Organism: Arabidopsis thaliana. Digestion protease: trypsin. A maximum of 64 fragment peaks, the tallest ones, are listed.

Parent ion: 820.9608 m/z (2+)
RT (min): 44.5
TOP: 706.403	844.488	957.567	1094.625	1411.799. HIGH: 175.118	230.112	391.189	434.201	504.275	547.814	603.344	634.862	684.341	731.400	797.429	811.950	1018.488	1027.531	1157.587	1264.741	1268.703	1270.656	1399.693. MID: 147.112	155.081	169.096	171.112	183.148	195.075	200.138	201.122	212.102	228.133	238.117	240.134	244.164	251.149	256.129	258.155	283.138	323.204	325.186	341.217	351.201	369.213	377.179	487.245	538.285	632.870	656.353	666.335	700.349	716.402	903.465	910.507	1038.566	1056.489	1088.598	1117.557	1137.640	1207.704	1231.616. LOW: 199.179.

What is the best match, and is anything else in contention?
#1 TQFGLHLLQVLSER: 0.99

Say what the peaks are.
int GL 171.112 | y1 175.118 | int QV-CO 200.138 | int LS 201.122 | b2-H2O 212.102 | int QV 228.133 | b2 230.112 | int LH 251.149 | int LQV 341.217 | b3 377.179 | y3 391.189 | b4 434.201 | y4-NH3 487.245 | y4 504.275 | y9++ 547.814 | y5 603.344 | y11++ 632.870 | b6-H2O 666.335 | b6 684.341 | y12++ 706.403 | y6 731.400 | b7 797.429 | parent-H2O++ 811.950 | y7 844.488 | b8 910.507 | y8 957.567 | b9 1038.566 | y9 1094.625 | b10 1137.640 | y10 1207.704 | y11 1264.741 | y12 1411.799

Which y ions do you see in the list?
y1, y3, y4, y5, y6, y7, y8, y9, y10, y11 and y12.

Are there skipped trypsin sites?
Missed sites: 0.

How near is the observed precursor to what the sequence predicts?
The error is +1.5 ppm, given a calculated m/z of 820.9596.